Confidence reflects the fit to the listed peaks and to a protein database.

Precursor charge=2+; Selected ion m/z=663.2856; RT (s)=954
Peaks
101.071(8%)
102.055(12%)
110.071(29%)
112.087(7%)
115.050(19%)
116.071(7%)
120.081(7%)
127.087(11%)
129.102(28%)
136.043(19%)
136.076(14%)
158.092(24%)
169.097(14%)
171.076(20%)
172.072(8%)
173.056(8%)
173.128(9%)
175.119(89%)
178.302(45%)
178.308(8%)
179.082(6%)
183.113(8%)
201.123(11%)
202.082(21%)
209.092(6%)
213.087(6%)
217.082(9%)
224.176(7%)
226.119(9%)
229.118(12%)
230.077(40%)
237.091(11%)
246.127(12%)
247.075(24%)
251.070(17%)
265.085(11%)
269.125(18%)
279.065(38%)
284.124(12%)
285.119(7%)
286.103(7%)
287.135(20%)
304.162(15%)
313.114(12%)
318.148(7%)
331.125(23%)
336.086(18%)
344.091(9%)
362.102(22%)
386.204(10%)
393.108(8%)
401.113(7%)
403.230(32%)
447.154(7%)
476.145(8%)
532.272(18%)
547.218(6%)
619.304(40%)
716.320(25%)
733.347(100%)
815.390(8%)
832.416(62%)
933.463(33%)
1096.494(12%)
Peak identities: y1 = 175.119, y2 = 304.162, y3 = 403.230, y4 = 532.272, y5 = 619.304, y6 = 733.347, y7 = 832.416, y8 = 933.463, y9 = 1096.494, b2 = 115.050, b3 = 230.077, b4 = 393.108, y1-NH3 = 158.092, y2-NH3 = 287.135, y3-NH3 = 386.204, y6-NH3 = 716.320, y7-NH3 = 815.390, b5-H2O = 476.145, a3 = 202.082, int GD = 173.056, int TV-CO = 173.128, int TV-H2O = 183.113, int TV = 201.123, int SE = 217.082, int EV = 229.118, int M(+31.99)T-CO = 237.091, int M(+31.99)T-H2O = 247.075, int DM(+31.99)-CO = 251.070, int M(+31.99)T = 265.085, int DM(+31.99) = 279.065, int NSE-H2O = 313.114, int NSE = 331.125, int GDM(+31.99) = 336.086, imm E = 102.055, imm R-NH3 = 112.087
Leading candidate: GGDM(+31.99)TVNSEVER
Chance of being right: 0.90
Other contenders: nothing close
PTMs: dioxidation on M4
Formula: C50H84N16O24S
Theoretical neutral mass: 1324.5565 Da
Precursor mass error: +0.1 ppm
Source protein: Uncharacterized protein (O3P69_000074, A0AAW0UU91)
Location: 133-144
Organism: Scylla paramamosain
Neutral mass: 1324.557 Da
Order not shown by the fragments: none

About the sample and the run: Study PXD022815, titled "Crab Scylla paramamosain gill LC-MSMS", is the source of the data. The material is from Scylla paramamosain. The peptides come from proteins digested with trypsin. Acquisition: HCD on Orbitrap Fusion Lumos.